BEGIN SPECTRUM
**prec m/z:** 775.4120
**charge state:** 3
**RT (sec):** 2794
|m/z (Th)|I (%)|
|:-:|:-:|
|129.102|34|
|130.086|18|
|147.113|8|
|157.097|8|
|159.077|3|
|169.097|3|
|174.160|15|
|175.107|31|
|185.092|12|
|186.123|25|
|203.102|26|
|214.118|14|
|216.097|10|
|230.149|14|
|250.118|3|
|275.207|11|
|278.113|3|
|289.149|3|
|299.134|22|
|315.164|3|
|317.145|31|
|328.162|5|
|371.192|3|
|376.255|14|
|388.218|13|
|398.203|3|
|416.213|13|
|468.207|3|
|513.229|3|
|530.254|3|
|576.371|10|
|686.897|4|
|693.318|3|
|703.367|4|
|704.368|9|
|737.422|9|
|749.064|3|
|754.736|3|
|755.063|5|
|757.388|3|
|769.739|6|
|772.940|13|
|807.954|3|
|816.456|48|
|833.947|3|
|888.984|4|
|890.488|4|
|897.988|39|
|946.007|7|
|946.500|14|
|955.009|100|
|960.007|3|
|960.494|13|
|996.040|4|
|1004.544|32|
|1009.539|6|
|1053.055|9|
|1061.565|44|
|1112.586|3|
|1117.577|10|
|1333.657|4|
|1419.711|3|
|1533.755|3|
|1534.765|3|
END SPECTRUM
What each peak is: {"y_1 +K": 147.113, "y_2 +K": 275.207, "y_3 +T": 376.255, "y_5 +TV": 576.371, "y_8 +AQD": 890.488, "y_13²⁺": 686.897, "y_14²⁺ +T": 737.422, "y_15²⁺ +A": 772.940, "y_16²⁺ +S": 816.456, "y_17²⁺ +Y": 897.988, "y_18²⁺ +N": 955.009, "y_19²⁺ +V": 1004.544, "y_20²⁺ +N": 1061.565, "b_2 +TT": 203.102, "b_3 +N": 317.145, "b_4 +V": 416.213, "b_5 +N": 530.254, "b_6 +Y": 693.318, "y_1-H2O": 129.102, "y_1-NH3": 130.086, "y_17-H2O²⁺": 888.984, "y_18-H2O²⁺": 946.007, "y_18-NH3²⁺": 946.500, "y_20-NH3²⁺": 1053.055, "b_2-H2O": 185.092, "b_3-H2O": 299.134, "b_4-H2O": 398.203, "b_5-NH3": 513.229, "a_2": 175.107, "a_3": 289.149, "a_4": 388.218, "p-NH3³⁺": 769.739, "SA internal": 159.077, "NV-CO internal": 186.123, "NV internal": 214.118, "TN internal": 216.097, "TK internal": 230.149, "NY-CO internal": 250.118, "NY internal": 278.113, "TNV internal": 315.164, "NVN internal": 328.162}
Call: TTNVNYSATALRAAAQDTVTKK
Confidence: 99%
Modifications: none; Calculated monoisotopic mass: 2323.2132 Da; Precursor error: +0.4 ppm; Matched intensity: 85%; Cleavages seen: 13 of 21; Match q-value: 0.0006; Observed mass: 2323.214 Da; Order taken from the database: A10-A14, A15-D17, T18-V19

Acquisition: The protease here was trypsin. Precursors were fragmented using HCD.